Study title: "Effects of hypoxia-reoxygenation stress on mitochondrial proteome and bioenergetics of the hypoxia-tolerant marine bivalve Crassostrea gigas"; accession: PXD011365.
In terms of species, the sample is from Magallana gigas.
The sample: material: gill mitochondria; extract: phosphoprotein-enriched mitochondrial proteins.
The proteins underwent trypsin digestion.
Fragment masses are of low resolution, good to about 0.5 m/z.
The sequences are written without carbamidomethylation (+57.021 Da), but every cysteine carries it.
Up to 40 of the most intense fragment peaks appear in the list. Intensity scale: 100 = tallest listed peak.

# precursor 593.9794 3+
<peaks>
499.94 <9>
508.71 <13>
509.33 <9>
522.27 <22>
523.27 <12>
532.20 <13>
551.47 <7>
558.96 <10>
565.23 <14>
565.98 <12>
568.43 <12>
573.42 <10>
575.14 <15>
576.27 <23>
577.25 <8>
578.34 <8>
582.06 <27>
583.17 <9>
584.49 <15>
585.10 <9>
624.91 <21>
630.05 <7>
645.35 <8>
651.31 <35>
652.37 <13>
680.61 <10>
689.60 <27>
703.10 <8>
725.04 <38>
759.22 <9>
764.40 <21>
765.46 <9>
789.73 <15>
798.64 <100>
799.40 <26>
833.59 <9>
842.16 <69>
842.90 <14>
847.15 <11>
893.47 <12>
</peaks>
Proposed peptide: WESFTIWNAGKQGKK
Assignment confidence: 45%
Other possibilities: something unlisted (55%)
Observed mass: 1778.916 Da
Assigned peaks:
- y_9++, 508.71
- b_4-H2O or y_14+++, 532.20
- y_10++, 565.23
- b_9++, 568.43
- y_6, 645.35
- b_5, 651.31
- b_5 M+1, 652.37
- y_12++, 689.60
- b_12++, 725.04
- b_6, 764.40
- b_6 M+1, 765.46